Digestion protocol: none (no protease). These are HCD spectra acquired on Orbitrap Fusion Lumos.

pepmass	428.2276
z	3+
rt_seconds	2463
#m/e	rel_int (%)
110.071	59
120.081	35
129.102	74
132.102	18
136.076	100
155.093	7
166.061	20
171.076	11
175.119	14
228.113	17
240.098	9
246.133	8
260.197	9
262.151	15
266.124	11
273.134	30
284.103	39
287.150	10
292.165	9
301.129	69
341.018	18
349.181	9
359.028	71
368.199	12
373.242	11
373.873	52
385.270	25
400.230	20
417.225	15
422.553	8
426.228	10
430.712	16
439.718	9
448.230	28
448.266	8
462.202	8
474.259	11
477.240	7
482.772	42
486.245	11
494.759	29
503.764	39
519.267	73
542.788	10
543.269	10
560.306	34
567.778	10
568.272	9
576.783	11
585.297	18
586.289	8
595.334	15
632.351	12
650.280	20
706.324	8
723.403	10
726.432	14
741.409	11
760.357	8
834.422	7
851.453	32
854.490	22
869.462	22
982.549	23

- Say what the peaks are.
  136.076 [immonium Y], 301.129 [b2], 110.071 [immonium H], 373.873 [y8+++], 120.081 [immonium F], 560.306 [y8++], 273.134 [a2], 982.549 [y7], 854.490 [y6], 132.102 [y1], 430.712 [b6++], 595.334 [int FRYK], 726.432 [y5], 567.778 [b8-NH3++], 260.197 [y2], 448.266 [int RYK], 422.553 [p-NH3+++]

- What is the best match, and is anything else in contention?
  YHQQFRYKL - 0.99